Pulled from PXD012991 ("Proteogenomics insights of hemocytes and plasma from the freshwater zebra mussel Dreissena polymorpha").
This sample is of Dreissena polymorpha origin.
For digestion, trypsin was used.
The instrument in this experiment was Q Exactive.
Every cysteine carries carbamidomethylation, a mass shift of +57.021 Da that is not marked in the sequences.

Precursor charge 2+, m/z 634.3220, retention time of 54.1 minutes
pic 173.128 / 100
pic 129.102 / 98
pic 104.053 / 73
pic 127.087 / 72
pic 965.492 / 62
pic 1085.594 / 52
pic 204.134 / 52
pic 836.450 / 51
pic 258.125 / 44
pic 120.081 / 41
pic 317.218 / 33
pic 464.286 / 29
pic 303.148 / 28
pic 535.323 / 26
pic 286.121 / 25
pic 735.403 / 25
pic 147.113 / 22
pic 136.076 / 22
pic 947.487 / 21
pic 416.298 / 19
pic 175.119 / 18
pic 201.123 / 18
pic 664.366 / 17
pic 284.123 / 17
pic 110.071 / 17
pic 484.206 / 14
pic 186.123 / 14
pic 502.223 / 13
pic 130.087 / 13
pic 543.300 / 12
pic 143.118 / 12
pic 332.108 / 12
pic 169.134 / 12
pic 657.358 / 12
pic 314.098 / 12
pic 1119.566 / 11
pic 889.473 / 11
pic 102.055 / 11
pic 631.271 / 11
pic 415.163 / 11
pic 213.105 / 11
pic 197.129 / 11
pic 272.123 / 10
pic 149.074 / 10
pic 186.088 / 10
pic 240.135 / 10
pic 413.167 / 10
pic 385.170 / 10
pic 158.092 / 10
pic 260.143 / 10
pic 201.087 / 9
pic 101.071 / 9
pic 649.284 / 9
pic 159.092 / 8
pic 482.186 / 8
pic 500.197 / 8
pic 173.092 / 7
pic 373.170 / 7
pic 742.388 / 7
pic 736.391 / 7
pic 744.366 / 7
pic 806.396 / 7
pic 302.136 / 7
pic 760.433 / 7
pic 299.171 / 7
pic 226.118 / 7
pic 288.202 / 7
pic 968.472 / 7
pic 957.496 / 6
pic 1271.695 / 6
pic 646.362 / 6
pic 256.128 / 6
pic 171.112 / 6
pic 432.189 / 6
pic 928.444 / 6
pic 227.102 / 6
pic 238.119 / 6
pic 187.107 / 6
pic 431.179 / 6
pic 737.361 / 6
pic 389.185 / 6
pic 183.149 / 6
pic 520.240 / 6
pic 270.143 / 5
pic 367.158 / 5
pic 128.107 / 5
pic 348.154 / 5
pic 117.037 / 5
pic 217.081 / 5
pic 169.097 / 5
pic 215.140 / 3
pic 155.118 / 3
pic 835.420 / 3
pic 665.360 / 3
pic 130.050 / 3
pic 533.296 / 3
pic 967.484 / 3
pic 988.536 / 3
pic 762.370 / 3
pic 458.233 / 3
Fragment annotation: E immonium 102.055, M immonium 104.053, F immonium 120.081, y1-H2O 129.102, y1-NH3 130.087, y1 147.113, y2-H2O 186.123, y2-NH3 187.107, y2 204.134, internal AEA 272.123, internal ETA-H2O 284.123, b2-NH3 286.121, internal ETA 302.136, b2 303.148, y3 317.218, internal EAF 348.154, b6^2 367.158, internal TAEA 373.170, b3-NH3 415.163, internal ETAE 431.179, b3 432.189, y4 464.286, y5 535.323, y6 664.366, y7 735.403, y8 836.450, y9-H2O 947.487, y9 965.492, y10-NH3 1119.566
Peptide call: MK[Carbamyl]ETAEAFLGK [highly likely]
Matched intensity: 47%
Measured neutral mass: 1266.629 Da
Order taken from the database: M1-K2